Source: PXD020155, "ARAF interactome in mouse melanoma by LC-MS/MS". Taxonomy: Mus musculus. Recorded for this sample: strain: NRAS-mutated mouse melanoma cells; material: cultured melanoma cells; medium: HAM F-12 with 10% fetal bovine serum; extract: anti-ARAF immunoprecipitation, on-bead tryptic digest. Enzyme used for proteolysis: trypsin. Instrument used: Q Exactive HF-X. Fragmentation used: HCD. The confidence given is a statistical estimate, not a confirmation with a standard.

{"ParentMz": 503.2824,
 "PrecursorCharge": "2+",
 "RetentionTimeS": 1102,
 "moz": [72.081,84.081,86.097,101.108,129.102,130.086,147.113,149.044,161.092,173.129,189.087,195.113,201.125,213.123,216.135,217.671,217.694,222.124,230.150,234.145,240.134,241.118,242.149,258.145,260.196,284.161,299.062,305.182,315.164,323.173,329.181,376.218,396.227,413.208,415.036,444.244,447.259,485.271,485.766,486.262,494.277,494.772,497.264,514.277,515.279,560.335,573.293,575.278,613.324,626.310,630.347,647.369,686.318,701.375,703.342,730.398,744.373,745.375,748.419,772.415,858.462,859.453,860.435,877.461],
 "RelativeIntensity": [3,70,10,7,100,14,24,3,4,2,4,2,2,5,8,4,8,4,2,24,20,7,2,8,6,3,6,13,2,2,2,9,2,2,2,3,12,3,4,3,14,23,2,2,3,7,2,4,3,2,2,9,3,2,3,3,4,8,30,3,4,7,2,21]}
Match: KETSLAAASK
Confidence: 99%
Could also be: nothing close
Mass error: +0.0 ppm; Bond coverage: 9 of 9; Order taken from the database: none
Annotation: imm(K-NH3) 84.081, imm(L/I) 86.097, a1 101.108, y1-H2O 129.102, y1-NH3 130.086, y1 147.113, int(TS-CO) 161.092, int(SL-CO) 173.129, int(TS) 189.087, int(SL) 201.125, y2-H2O 216.135, a2 230.150, y2 234.145, b2-H2O 240.134, b2-NH3 241.118, b2 258.145, y3 305.182, y4 376.218, y5 447.259, prec-H2O++ 494.277, prec-NH3++ 494.772, y6 560.335, b6-NH3 613.324, b6 630.347, y7 647.369, b7 701.375, y8 748.419, b8 772.415, b9 859.453, y9-NH3 860.435, y9 877.461